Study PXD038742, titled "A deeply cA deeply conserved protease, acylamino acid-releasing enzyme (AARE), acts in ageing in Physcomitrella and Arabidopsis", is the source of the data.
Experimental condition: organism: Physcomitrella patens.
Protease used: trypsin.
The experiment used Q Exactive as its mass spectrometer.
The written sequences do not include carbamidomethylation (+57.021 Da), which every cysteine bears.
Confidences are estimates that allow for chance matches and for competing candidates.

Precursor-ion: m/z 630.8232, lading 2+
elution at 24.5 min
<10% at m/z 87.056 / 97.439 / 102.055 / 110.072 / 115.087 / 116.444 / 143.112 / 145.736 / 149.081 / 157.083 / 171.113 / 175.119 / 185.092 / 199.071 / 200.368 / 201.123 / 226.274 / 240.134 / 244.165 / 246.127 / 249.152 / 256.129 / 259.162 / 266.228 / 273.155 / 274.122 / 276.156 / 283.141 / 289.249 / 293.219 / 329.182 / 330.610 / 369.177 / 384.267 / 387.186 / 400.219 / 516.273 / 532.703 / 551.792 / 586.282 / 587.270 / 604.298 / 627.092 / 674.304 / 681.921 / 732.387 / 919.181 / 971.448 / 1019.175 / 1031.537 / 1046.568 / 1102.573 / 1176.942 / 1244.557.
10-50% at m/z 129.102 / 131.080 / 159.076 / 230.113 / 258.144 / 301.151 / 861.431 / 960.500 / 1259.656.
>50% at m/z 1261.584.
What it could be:
* SAAAVEKQAEEK: 0.99
Chemical formula: C52H89N15O21 | Monoisotopic mass: 1259.6357 Da | Cleavages seen: 7 of 11 | Precursor neutral mass: 1259.632 Da | Peptide ends: one end was not made by the enzyme
Identified fragments:
Imm-E	102.055
y1-H2O	129.102
a2	131.080
b2	159.076
b3	230.113
y2-H2O	258.144
a4	273.155
y2	276.156
b4-H2O	283.141
b4	301.151
b7^2+	329.182
y3-H2O	387.186
b5	400.219
y9^2+	516.273
y10^2+	551.792
y5-H2O	586.282
y5-NH3	587.270
y5	604.298
y6	732.387
y7	861.431
y8	960.500
y9	1031.537
y10	1102.573